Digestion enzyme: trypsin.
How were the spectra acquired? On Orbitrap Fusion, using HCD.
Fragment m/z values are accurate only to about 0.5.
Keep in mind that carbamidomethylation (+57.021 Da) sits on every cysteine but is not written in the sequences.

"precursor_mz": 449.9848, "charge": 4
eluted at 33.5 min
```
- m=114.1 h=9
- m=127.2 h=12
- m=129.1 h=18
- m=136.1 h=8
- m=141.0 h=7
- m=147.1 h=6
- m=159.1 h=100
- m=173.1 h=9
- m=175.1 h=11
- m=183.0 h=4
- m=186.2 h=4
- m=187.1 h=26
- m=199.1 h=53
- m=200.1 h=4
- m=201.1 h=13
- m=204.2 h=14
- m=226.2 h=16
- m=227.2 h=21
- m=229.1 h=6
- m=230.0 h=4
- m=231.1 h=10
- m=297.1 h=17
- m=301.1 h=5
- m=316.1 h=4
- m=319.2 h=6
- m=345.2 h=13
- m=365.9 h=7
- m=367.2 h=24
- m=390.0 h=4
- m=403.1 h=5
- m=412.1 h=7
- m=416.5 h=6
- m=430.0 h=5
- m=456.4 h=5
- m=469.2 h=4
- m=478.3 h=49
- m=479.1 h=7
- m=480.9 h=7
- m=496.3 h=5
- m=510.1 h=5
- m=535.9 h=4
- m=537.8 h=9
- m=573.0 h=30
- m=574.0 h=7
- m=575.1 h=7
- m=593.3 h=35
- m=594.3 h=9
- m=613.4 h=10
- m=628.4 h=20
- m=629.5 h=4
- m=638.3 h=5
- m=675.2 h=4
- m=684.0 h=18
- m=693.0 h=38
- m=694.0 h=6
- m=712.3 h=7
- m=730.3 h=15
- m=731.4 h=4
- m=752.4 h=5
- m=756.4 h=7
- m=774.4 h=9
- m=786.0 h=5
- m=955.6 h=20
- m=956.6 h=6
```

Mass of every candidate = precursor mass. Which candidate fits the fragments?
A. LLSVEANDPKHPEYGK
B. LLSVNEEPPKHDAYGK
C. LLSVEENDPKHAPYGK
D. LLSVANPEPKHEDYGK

Best fit: A

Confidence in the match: 99%
Peak identities:
147.1	y1
204.2	y2
367.2	y3
496.3	y4
593.3	y5
297.1	y5++
730.3	y6
955.6	y8
478.3	y8++
535.9	y9++
628.4	y11++
693.0	y12++
786.0	y14++
227.2	b2
114.1	b2++
613.4	b6
129.1	y1-H2O
186.2	y2-H2O
187.1	y2-NH3
712.3	y6-H2O
684.0	y12-H2O++
199.1	a2
136.1	imm(Y)
594.3	y5 iso1
731.4	y6 iso1
956.6	y8 iso1